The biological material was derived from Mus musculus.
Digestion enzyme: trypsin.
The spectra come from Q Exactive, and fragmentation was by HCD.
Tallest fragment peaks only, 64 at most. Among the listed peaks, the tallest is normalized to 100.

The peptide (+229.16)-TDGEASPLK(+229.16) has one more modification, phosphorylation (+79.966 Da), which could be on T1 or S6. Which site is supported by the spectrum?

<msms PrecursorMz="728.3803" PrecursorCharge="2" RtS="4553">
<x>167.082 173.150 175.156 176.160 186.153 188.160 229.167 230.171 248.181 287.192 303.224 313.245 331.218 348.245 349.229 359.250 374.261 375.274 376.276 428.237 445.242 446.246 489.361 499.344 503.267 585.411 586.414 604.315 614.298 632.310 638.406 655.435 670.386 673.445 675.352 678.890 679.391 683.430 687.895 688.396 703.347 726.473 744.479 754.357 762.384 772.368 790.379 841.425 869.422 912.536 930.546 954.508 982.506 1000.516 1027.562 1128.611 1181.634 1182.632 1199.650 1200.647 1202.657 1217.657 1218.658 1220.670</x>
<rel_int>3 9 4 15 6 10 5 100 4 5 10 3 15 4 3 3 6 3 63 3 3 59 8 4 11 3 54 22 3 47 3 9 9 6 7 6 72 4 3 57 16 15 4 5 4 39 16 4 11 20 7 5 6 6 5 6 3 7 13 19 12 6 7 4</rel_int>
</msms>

(+229.16)-TDGEAS(+79.97)PLK(+229.16), with S6 as the site. Ion(s) b2 at 446.246, b4 at 632.310 and b5 at 703.347: match for S6, no match for T1.

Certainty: near certain, 99%
Annotation:
- y1, 376.276
- y2, 489.361
- y3, 586.414
- b1, 331.218
- b2, 446.246
- b3, 503.267
- b4, 632.310
- b5, 703.347
- y1-NH3, 359.250
- y4-H3PO4, 655.435
- y5-H3PO4, 726.473
- y7-H3PO4, 912.536
- y8-H3PO4, 1027.562
- b2-H2O, 428.237
- b4-H2O, 614.298
- b6-H3PO4, 772.368
- b7-H3PO4, 869.422
- b8-H3PO4, 982.506
- a1, 303.224
- a4, 604.315
- a5, 675.352
- prec-H3PO4²⁺, 679.391
- whole tag, 230.171